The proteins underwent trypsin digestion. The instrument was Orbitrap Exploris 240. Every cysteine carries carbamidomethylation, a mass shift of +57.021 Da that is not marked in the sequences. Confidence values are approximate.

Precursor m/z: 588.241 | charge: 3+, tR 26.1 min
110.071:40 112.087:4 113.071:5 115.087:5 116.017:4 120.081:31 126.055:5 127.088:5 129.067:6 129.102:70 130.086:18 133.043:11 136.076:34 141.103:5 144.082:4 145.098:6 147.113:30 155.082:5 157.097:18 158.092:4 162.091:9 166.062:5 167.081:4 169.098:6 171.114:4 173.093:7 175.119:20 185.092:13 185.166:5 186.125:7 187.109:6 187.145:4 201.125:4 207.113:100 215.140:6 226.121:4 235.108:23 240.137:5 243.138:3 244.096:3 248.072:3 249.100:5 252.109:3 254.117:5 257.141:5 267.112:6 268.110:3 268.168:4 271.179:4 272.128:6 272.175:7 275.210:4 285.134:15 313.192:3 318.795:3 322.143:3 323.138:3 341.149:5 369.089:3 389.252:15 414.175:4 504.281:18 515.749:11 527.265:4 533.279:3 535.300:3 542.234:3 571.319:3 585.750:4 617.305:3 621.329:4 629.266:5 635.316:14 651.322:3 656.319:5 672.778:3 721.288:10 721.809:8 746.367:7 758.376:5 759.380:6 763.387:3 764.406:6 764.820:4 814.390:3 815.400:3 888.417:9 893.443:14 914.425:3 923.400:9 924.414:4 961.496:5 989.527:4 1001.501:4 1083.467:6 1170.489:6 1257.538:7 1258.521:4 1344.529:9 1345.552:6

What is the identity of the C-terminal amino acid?
K = lysine.

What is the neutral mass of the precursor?
(m/z − 1.00728) × 3 = 1761.701 Da.

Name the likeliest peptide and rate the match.
SFSPSSSCCQMN[Deamidated]GGKK (99%)

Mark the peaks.
207.113 a2+, 129.102 y1-H2O+, 120.081 imm. F, 147.113 y1+, 235.108 b2+, 130.086 y1-NH3+, 504.281 y5+, 389.252 y4+, 635.316 y6+, 133.043 imm. C(cam), 721.288 y13++, 923.400 y8+, 1344.529 y12+, 746.367 y7-NH3+, 1083.467 y9+, 272.128 internal SPS, 1170.489 y10+, 629.266 y11++, 254.117 internal SPS-H2O, 764.820 y14++, 585.750 y10++, 275.210 y2+, 322.143 b3+, 672.778 y12++, 542.234 y9++, 763.387 y7+